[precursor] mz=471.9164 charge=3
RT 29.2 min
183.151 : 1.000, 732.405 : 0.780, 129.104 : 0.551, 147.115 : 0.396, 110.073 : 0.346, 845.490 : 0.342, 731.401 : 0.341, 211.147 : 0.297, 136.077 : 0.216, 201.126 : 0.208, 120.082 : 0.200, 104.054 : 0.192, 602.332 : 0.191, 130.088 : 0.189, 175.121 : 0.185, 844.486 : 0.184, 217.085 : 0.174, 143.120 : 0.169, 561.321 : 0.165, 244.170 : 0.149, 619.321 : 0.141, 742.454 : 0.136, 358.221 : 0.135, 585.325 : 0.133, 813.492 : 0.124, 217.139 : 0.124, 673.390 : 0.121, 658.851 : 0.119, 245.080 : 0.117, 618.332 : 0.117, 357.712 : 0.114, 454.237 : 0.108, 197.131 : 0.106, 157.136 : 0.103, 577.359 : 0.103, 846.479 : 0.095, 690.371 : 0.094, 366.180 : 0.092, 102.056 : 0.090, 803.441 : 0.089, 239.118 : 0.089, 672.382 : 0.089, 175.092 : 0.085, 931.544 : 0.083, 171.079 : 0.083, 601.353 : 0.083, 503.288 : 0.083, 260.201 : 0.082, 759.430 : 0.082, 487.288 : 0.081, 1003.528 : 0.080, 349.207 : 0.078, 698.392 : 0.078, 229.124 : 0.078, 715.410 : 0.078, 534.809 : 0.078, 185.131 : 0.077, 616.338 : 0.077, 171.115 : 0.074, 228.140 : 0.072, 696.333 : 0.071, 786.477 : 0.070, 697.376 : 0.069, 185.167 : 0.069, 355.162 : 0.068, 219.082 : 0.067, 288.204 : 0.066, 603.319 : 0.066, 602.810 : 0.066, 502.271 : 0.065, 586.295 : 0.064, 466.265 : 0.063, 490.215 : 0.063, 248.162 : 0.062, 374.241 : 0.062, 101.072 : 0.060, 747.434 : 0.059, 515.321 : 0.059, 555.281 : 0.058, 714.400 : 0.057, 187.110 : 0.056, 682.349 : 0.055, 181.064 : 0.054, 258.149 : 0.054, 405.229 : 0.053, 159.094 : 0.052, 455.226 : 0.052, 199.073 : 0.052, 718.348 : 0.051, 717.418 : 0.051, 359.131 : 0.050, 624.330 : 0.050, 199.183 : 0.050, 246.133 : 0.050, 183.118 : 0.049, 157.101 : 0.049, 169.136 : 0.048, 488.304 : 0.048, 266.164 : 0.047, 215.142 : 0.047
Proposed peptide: DETHKLESWLR, probability 85%; or something unlisted, probability 15%
Modified residues: none | Monoisotopic mass: 1412.7048 Da | Bonds covered: 8 of 10 | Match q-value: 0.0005 | Organism: Homo sapiens
Assignments:
110.07 imm. H
175.12 y1
217.09 a2
561.32 y4
585.33 y9^2
245.08 b2
690.37 y5
102.06 imm. E
803.44 y6
931.54 y7
534.81 y8^2
288.20 y2
466.27 y7^2
159.09 imm. W

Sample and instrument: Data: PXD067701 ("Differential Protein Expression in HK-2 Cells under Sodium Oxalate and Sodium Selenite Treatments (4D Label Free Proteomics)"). The analysed material came from Homo sapiens. The digest was prepared with trypsin. How were the spectra acquired? On Q Exactive, using HCD.